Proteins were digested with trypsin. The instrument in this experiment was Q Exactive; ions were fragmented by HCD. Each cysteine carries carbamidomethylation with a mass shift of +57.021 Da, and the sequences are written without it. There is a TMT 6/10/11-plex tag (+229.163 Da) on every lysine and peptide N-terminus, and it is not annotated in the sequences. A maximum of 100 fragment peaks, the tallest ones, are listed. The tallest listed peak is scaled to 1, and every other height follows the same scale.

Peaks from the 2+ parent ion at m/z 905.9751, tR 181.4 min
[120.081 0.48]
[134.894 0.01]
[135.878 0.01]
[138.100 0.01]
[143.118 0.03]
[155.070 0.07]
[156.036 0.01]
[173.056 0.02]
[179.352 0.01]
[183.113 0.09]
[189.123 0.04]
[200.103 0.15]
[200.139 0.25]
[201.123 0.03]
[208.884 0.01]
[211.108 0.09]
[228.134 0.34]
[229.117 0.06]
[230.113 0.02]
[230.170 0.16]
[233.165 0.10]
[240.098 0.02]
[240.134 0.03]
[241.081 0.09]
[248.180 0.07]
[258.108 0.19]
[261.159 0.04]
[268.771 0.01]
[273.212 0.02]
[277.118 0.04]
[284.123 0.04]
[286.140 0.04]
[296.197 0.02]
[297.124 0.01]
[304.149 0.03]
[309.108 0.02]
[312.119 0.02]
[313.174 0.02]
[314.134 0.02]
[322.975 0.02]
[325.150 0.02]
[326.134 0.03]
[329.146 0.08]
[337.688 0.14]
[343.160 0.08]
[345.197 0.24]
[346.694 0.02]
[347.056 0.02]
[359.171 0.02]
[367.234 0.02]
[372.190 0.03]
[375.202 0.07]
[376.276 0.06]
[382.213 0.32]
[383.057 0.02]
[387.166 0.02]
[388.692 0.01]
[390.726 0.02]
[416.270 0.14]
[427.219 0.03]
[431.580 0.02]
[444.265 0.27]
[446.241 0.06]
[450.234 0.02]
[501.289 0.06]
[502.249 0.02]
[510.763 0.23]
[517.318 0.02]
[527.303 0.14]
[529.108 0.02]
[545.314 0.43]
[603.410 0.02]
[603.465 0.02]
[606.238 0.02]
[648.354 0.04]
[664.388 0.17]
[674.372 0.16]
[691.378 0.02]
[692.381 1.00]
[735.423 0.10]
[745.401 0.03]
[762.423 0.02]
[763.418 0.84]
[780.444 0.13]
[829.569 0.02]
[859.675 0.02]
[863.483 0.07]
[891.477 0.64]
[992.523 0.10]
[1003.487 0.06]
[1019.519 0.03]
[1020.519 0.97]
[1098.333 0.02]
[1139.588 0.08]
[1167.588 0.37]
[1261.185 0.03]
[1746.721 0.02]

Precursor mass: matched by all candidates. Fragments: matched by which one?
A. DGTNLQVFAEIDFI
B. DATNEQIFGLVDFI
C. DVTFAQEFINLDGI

C

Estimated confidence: 0.99
Peak assignments: immonium F at 120.081, int(DG) at 173.056, int(VT-H2O) at 183.113, y2 at 189.123, int(AQ) at 200.103, int(IN-CO) at 200.139, int(VT) at 201.123, int(IN) at 228.134, int(LD) at 229.117, int(QE-CO) at 230.113, intact tag at 230.170, int(FI-CO) at 233.165, int(QE-H2O) at 240.098, int(QE) at 258.108, int(FI) at 261.159, int(EF) at 277.118, y3-H2O at 286.140, y3 at 304.149, int(AQE) at 329.146, int(NLD) at 343.160, b1 at 345.197, int(FIN) at 375.202, a2 at 416.270, b2 at 444.265, a3 at 517.318, b3-H2O at 527.303, b3 at 545.314, a4 at 664.388, b4-H2O at 674.372, b4 at 692.381, a5 at 735.423, b5-H2O at 745.401, b5 at 763.418, a6 at 863.483, b6 at 891.477, a7 at 992.523, b7-NH3 at 1003.487, b7 at 1020.519, a8 at 1139.588, b8 at 1167.588